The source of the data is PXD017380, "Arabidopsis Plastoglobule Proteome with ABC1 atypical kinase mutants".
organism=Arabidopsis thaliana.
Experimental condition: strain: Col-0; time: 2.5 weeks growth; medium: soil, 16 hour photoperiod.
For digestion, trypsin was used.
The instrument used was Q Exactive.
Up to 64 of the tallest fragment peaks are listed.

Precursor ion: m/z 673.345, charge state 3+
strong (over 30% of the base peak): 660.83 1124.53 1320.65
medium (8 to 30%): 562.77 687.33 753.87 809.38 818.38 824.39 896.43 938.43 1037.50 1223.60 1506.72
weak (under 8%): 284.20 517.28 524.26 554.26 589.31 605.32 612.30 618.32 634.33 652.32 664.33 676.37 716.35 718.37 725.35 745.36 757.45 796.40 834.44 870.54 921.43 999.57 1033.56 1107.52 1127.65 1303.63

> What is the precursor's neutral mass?
It comes to 2017.013 Da, via (m/z − 1.00728) × 3.

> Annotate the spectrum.
| m/z | ion |
|---|---|
| 524.26 | y3+ +YWR |
| 687.33 | y4+ +Y |
| 824.39 | y5+ +H |
| 938.43 | y6+ +N |
| 1037.50 | y7+ +V |
| 1124.53 | y8+ +S |
| 562.77 | y8++ |
| 1223.60 | y9+ +V |
| 612.30 | y9++ |
| 1320.65 | y10+ +P |
| 660.83 | y10++ |
| 725.35 | y11++ +E |
| 1506.72 | y12+ +G |
| 753.87 | y12++ |
| 818.38 | y13++ +E |
| 896.43 | y15++ +GV |
| 284.20 | b3+ +LLG |
| 1107.52 | y8-NH3+ |
| 554.26 | y8-NH3++ |
| 1303.63 | y10-NH3+ |
| 652.32 | y10-NH3++ |
| 716.35 | y11-H2O++ |
| 809.38 | y13-H2O++ |
| 634.33 | int. PVSVNH |

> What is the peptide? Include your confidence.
{"LLGVEGEPVSVNHYYWR": "99%"}

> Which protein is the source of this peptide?
Protoporphyrinogen oxidase 2, chloroplastic/mitochondrial (PPOX2, Q8S9J1), residues 422 to 438 (other genes whose proteins hold it: 3).

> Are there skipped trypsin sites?
It has none.

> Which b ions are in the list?
b3.

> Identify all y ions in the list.
y3, y4, y5, y6, y7, y8, y9, y10, y11, y12, y13 and y15.